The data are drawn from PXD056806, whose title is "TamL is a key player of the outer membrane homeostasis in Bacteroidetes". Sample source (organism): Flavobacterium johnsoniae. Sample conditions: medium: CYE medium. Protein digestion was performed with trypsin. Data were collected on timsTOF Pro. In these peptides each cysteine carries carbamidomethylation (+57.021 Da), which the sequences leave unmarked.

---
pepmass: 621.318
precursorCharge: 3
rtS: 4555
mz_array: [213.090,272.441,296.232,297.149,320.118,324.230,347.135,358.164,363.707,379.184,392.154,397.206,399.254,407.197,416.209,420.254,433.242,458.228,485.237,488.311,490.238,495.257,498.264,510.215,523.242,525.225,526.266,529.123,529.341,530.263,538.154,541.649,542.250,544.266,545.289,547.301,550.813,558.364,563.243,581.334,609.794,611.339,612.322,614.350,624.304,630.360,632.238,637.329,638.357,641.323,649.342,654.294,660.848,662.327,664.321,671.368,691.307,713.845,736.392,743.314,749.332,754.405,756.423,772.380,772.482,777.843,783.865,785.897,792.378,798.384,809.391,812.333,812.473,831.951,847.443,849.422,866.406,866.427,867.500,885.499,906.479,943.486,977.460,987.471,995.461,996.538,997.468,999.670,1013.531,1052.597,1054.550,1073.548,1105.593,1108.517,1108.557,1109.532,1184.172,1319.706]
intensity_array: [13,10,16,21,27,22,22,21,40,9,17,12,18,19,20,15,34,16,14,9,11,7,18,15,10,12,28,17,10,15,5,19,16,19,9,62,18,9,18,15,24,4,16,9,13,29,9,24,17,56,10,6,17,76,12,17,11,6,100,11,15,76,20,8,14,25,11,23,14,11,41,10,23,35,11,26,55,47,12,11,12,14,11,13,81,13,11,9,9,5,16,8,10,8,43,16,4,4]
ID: VSQTQPIIEGFDGLMAR 99%
PTMs: none; Monoisotopic mass: 1860.9404 Da; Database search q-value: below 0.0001
Assignments: 736.392 = b_7-H2O+, 995.461 = y_9+, 662.327 = y_6+, 754.405 = b_7+, 547.301 = y_5+, 641.323 = b_6+, 866.427 = y_8+, 1108.557 = y_10+, 809.391 = y_7+, 526.266 = b_5-H2O+, 416.209 = b_4+, 544.266 = b_5+, 792.378 = y_7-NH3+, 996.538 = b_9+, 624.304 = b_6-NH3+, 867.500 = b_8+, 977.460 = y_9-H2O+